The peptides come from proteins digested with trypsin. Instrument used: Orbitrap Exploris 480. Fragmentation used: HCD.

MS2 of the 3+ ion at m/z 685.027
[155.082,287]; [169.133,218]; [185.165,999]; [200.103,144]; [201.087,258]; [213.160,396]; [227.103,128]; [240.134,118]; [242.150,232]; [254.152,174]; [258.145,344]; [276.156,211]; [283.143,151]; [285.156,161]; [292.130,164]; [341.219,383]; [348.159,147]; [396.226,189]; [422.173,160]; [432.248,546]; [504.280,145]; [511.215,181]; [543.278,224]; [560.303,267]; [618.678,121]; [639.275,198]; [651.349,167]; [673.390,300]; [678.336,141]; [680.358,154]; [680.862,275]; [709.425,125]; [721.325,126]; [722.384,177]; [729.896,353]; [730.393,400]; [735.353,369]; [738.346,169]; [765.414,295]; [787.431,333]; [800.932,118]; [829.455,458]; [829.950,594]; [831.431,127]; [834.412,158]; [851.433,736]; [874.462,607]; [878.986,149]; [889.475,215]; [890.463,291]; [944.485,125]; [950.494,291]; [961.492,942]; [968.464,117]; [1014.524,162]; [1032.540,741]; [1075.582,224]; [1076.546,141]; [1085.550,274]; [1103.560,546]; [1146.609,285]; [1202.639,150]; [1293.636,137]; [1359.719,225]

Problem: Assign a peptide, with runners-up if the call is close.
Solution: VIQYFAEVAASSNLQGVEK (prob. 99%)

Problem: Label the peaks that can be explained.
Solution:
a2	185.165
int AE	201.087
b2	213.160
int IQ	242.150
y2-18	258.145
y2	276.156
int QGV	285.156
int QY	292.130
b3	341.219
y4	432.248
b4	504.280
int YFAE	511.215
y5-17	543.278
y5	560.303
b5	651.349
y6	673.390
b6	722.384
y7	787.431
b7-17	834.412
b7	851.433
y8	874.462
y9-17	944.485
b8	950.494
y9	961.492
y10-18	1014.524
y10	1032.540
y11-18	1085.550
y11	1103.560
y12	1202.639